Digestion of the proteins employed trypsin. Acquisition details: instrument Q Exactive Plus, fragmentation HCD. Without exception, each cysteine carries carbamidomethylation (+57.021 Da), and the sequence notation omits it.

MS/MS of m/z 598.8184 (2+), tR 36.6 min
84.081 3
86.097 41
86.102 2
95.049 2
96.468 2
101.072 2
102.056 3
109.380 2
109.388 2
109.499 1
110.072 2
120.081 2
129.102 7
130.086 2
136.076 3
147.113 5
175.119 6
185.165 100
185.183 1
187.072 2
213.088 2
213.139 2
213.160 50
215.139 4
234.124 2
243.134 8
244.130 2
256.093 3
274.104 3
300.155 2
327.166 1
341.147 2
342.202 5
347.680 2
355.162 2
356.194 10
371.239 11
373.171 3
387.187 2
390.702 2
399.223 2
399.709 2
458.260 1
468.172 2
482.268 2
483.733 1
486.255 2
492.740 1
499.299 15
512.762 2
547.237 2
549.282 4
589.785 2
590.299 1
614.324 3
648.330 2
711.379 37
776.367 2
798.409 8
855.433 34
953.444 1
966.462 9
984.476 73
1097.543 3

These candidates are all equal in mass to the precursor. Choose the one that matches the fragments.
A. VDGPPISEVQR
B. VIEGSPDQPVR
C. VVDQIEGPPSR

B fits best.

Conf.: almost certain
Peak labels:
175.119 y1+ +R
371.239 y3+ +PV
499.299 y4+ +Q
614.324 y5+ +D
711.379 y6+ +P
356.194 y6++
798.409 y7+ +S
399.709 y7++
855.433 y8+ +G
984.476 y9+ +E
492.740 y9++
549.282 y10++ +I
213.160 b2+ +VI
342.202 b3+ +E
399.223 b4+ +G
486.255 b5+ +S
482.268 y4-NH3+
347.680 y6-NH3++
390.702 y7-H2O++
966.462 y9-H2O+
483.733 y9-H2O++
185.165 a2+
458.260 a5+
590.299 precursor-NH3++
187.072 internal EG
213.088 internal PD
215.139 internal IE-CO
243.134 internal IE
256.093 internal EGS-H2O
274.104 internal EGS
300.155 internal IEG
341.147 internal PDQ
387.187 internal IEGS
86.097 Imm-L/I
101.072 Imm-Q
102.056 Imm-E